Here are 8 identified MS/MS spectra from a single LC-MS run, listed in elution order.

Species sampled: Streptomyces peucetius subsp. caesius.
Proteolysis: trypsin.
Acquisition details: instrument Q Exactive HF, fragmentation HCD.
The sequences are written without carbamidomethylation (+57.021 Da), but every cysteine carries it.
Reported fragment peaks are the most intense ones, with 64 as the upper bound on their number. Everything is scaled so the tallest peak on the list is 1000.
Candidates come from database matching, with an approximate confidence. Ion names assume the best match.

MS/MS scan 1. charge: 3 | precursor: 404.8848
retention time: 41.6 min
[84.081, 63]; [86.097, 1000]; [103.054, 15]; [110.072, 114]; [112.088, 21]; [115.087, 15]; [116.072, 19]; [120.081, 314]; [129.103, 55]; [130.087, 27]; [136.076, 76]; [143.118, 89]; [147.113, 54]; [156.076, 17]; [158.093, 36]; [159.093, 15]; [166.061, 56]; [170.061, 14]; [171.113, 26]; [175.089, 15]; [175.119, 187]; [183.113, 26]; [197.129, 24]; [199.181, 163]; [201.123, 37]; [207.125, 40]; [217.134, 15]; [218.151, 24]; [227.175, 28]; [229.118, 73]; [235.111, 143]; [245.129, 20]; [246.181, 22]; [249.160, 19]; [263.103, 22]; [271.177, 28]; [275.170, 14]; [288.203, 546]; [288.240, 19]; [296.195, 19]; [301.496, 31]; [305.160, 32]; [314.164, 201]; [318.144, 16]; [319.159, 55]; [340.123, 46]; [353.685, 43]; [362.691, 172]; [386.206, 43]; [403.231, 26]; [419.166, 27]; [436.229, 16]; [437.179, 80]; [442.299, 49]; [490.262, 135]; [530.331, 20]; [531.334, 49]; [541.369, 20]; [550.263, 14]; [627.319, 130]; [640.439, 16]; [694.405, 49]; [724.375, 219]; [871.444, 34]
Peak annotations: 175.12 y(1) | 288.20 y(2) | 403.23 y(3) | 490.26 y(4) | 627.32 y(5) | 314.16 y(5)^2 | 724.38 y(6) | 362.69 y(6)^2 | 871.44 y(7) | 436.23 y(7)^2 | 227.18 b(2) | 158.09 y(1)-NH3 | 271.18 y(2)-NH3 | 386.21 y(3)-NH3 | 305.16 y(5)-H2O^2 | 353.69 y(6)-H2O^2 | 199.18 a(2) | 201.12 internal-LD-CO | 217.13 internal-FP-CO | 229.12 internal-LD | 245.13 internal-FP | 263.10 internal-DF | 340.12 internal-HSD | 437.18 internal-PHSD | 550.26 internal-PHSDL | 86.10 immonium L/I | 110.07 immonium H | 112.09 immonium R-NH3 | 120.08 immonium F
Candidates, best first:
- ILDFPHSDLR, 99%

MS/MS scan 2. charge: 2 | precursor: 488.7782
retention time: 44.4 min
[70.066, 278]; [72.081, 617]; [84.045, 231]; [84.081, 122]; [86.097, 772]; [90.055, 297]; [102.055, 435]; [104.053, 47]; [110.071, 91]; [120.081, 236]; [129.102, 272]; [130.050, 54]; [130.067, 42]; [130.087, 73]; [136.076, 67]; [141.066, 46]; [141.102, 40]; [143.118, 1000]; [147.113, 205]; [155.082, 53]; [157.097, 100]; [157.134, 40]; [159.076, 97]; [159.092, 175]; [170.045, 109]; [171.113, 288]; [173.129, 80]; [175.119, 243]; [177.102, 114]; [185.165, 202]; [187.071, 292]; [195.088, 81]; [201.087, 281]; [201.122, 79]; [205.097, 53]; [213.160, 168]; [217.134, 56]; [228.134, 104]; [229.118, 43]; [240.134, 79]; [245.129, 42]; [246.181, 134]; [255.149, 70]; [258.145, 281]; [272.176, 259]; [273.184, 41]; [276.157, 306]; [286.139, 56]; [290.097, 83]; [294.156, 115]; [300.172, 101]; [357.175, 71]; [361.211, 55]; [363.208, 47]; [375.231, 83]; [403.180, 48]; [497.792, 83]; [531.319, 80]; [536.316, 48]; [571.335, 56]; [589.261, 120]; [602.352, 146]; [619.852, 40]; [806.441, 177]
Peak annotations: 147.11 y(1) | 246.18 y(2) | 361.21 y(3) | 531.32 y(5) | 602.35 y(6) | 806.44 y(8) | 171.11 b(2) | 228.13 b(3) | 129.10 y(1)-H2O | 130.09 y(1)-NH3 | 143.12 a(2) | 286.14 internal-GLD | 357.18 internal-AGLD | 72.08 immonium V | 84.08 immonium K-NH3 | 86.10 immonium L/I | 120.08 immonium F
Candidates, best first:
- AVGFAGLDVK, 99%

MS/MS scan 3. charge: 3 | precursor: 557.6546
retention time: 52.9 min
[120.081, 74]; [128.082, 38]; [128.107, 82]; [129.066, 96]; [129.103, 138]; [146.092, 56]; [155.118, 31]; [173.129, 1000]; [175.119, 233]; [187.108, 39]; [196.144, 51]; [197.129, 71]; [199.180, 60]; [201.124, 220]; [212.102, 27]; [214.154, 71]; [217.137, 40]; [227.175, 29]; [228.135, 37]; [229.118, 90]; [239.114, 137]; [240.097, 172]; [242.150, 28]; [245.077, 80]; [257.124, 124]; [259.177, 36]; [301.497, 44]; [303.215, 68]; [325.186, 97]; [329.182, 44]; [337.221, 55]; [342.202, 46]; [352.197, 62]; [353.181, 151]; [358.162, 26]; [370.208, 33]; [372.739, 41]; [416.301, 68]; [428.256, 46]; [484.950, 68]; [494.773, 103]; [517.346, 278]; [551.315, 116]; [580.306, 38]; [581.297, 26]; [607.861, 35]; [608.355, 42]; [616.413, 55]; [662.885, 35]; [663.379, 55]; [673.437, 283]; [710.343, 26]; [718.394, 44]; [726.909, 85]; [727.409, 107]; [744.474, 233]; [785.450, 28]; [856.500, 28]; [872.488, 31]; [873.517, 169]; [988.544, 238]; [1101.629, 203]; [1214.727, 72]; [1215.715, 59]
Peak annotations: 175.12 y(1) | 303.22 y(2) | 416.30 y(3) | 517.35 y(4) | 259.18 y(4)^2 | 616.41 y(5) | 673.44 y(6) | 337.22 y(6)^2 | 744.47 y(7) | 372.74 y(7)^2 | 873.52 y(8) | 988.54 y(9) | 494.77 y(9)^2 | 1101.63 y(10) | 551.32 y(10)^2 | 607.86 y(11)^2 | 785.45 y(14)^2 | 201.12 b(2) | 329.18 b(3) | 428.26 y(8)-H2O^2 | 662.89 y(12)-H2O^2 | 663.38 y(12)-NH3^2 | 726.91 y(13)-H2O^2 | 727.41 y(13)-NH3^2 | 173.13 a(2) | 129.07 internal-AG | 199.18 internal-IL-CO | 214.15 internal-QI-CO | 227.18 internal-IL | 228.14 internal-VQ | 229.12 internal-LD | 242.15 internal-QI | 245.08 internal-DE | 257.12 internal-QQ | 342.20 internal-ILD | 358.16 internal-LDE | 370.21 internal-QQI
Candidates, best first:
- TVQQILDEAGVTLKR, 99%

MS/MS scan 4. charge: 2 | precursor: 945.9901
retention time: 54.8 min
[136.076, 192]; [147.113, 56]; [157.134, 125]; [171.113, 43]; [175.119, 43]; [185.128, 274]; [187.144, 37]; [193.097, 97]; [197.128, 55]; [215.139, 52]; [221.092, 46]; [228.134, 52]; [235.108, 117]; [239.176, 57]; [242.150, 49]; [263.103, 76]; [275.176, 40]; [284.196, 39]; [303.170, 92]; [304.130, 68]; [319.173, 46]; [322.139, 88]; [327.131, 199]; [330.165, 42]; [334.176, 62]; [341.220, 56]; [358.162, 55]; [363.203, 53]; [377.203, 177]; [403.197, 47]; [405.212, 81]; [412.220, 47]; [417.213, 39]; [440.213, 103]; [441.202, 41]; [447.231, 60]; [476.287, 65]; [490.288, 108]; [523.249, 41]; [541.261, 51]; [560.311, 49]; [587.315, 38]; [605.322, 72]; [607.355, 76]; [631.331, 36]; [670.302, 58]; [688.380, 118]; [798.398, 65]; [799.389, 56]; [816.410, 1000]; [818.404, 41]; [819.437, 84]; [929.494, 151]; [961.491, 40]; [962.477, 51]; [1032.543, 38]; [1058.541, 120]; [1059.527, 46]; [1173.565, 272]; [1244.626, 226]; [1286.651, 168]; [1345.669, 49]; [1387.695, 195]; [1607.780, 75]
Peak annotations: 147.11 y(1) | 377.20 y(3) | 490.29 y(4) | 816.41 y(7) | 929.49 y(8) | 1058.54 y(9) | 1173.57 y(10) | 1387.70 y(12) | 1607.78 y(14) | 185.13 b(2) | 284.20 b(3) | 341.22 b(4) | 962.48 b(9) | 1286.65 b(12) | 798.40 y(7)-H2O | 799.39 y(7)-NH3 | 587.32 b(6)-H2O | 157.13 a(2) | 171.11 internal-AV | 187.14 internal-TL-CO | 193.10 internal-GY-CO | 197.13 internal-TL-H2O | 215.14 internal-TL | 221.09 internal-GY | 228.13 internal-AVG | 304.13 internal-GYT-H2O | 322.14 internal-GYT | 327.13 internal-PND | 330.17 internal-TLD | 358.16 internal-LDE | 440.21 internal-IPND | 541.26 internal-PNDIT | 670.30 internal-PNDITE | 136.08 immonium Y
Candidates, best first:
- LAVGYTLDEIPNDITEK, 99%
Probable co-eluting peptide: GELTFTPDNVPDYGIVR (2+), giving 175.12 y(1) | 607.36 y(5) | 819.44 y(7) | 1032.54 y(9) | 1244.63 y(11) | 1345.67 y(12)

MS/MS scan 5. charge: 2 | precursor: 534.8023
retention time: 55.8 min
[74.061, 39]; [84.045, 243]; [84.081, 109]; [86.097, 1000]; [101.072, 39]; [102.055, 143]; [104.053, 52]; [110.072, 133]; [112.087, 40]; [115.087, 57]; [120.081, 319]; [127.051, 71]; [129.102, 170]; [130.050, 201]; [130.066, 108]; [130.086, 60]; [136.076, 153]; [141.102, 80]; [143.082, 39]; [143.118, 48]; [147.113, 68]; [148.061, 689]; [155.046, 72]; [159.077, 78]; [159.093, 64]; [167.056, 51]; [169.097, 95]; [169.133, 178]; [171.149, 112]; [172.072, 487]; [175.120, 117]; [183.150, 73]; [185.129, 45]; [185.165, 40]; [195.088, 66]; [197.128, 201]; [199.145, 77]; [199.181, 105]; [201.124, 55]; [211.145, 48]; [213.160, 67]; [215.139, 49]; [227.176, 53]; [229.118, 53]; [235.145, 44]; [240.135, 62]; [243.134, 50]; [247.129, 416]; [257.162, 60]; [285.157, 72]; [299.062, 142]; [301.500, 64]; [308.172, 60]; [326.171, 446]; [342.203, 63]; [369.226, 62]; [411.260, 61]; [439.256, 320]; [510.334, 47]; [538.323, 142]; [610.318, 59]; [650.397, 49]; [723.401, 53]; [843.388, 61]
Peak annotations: 148.06 y(1) | 247.13 y(2) | 172.07 b(2) | 285.16 b(3) | 610.32 b(6) | 723.40 b(7) | 130.05 y(1)-H2O | 229.12 y(2)-H2O | 155.05 b(2)-NH3 | 257.16 a(3) | 326.17 internal-PVE | 342.20 internal-VEI | 439.26 internal-LPVE | 538.32 internal-PVEIV | 84.05 immonium E-H2O | 86.10 immonium L/I | 102.06 immonium E
Candidates, best first:
- GNLPVEIVVE, 99%

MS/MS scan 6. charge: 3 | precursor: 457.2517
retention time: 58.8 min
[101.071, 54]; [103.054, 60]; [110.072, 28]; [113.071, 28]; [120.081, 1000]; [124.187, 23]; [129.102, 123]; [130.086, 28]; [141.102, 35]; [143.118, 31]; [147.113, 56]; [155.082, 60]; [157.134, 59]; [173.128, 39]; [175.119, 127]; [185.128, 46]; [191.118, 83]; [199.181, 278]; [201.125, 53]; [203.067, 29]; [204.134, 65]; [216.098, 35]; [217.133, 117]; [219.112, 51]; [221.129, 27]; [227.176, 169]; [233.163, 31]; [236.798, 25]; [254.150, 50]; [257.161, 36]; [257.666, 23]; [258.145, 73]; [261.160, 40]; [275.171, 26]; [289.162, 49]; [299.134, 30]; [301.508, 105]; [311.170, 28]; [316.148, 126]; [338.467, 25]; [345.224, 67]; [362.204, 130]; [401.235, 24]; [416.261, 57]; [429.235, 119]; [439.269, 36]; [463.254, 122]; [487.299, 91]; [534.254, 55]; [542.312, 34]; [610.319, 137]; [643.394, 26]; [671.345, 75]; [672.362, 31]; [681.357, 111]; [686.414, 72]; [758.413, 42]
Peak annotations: 147.11 y(1) | 275.17 y(2) | 362.20 y(3) | 463.25 y(4) | 610.32 y(5) | 681.36 y(6) | 227.18 b(2) | 429.24 b(4) | 129.10 y(1)-H2O | 130.09 y(1)-NH3 | 257.16 y(2)-H2O | 258.15 y(2)-NH3 | 199.18 a(2) | 173.13 internal-IS-CO | 191.12 internal-FA-CO | 201.13 internal-IS | 203.07 internal-SD | 216.10 internal-SQ | 219.11 internal-FA | 233.16 internal-IF-CO | 261.16 internal-IF | 316.15 internal-ISD | 101.07 immonium Q | 120.08 immonium F
Candidates, best first:
- IISDIFAFTSQK, 99%

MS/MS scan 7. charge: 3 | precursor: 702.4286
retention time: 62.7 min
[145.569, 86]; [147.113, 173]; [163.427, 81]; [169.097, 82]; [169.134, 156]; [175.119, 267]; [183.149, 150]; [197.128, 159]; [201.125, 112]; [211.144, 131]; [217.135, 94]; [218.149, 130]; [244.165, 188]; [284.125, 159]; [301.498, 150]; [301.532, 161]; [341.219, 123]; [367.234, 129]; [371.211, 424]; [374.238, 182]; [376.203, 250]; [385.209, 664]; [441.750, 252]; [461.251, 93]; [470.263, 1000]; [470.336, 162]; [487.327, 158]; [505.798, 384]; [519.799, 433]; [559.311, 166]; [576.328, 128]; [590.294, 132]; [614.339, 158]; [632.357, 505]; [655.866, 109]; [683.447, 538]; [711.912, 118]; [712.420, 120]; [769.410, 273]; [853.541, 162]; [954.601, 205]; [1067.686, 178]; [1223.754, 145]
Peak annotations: 147.11 y(1) | 218.15 y(2) | 374.24 y(4) | 487.33 y(5) | 244.17 y(5)^2 | 683.45 y(7) | 853.54 y(9) | 954.60 y(10) | 1067.69 y(11) | 1223.75 y(13) | 632.36 b(6) | 769.41 b(7) | 385.21 b(7)^2 | 441.75 b(8)^2 | 470.26 b(9)^2 | 519.80 b(10)^2 | 576.33 b(11)^2 | 711.91 b(14)^2 | 201.13 y(2)-NH3 | 614.34 b(6)-H2O | 376.20 b(7)-H2O^2 | 461.25 b(9)-H2O^2 | 169.13 internal-PV-CO | 183.15 internal-LP-CO | 197.13 internal-PV | 211.14 internal-LP | 341.22 internal-LGVA | 367.23 internal-GLPV | 712.42 b(14)^2 M+1
Candidates, best first:
- RFGLASHLGVLTGLPVLGVAK, 99%

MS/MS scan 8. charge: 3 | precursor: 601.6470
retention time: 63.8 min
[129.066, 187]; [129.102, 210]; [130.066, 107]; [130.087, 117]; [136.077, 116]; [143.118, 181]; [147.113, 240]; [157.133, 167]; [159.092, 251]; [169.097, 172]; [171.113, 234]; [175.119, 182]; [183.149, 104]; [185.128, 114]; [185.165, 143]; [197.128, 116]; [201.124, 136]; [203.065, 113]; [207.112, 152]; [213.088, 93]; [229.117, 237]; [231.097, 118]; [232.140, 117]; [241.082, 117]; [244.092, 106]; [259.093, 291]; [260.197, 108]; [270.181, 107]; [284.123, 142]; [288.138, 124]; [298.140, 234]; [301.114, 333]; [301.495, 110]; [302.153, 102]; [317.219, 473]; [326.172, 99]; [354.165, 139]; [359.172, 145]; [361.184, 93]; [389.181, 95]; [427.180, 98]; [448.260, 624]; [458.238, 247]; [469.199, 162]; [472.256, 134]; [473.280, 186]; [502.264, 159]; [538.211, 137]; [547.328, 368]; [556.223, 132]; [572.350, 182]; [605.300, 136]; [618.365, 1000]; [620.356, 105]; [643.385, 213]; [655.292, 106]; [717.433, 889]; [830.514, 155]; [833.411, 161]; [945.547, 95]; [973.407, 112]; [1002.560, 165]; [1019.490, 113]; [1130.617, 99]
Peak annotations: 147.11 y(1) | 260.20 y(2) | 317.22 y(3) | 448.26 y(4) | 547.33 y(5) | 618.37 y(6) | 717.43 y(7) | 830.51 y(8) | 945.55 y(9) | 473.28 y(9)^2 | 1002.56 y(10) | 1130.62 y(12) | 259.09 b(2) | 973.41 b(10) | 129.10 y(1)-H2O | 130.09 y(1)-NH3 | 241.08 b(2)-H2O | 354.17 b(3)-H2O | 556.22 b(5)-H2O | 655.29 b(6)-H2O | 231.10 a(2) | 129.07 internal-GA | 143.12 internal-VA-CO | 171.11 internal-VA | 201.12 internal-ID-CO | 203.07 internal-DS | 229.12 internal-ID | 244.09 internal-AGD | 270.18 internal-VAV | 288.14 internal-VMG | 301.11 internal-GAGD | 302.15 internal-AVM | 359.17 internal-AVMG
Candidates, best first:
- EEIDSVGAGDIVAVMGLK, 99%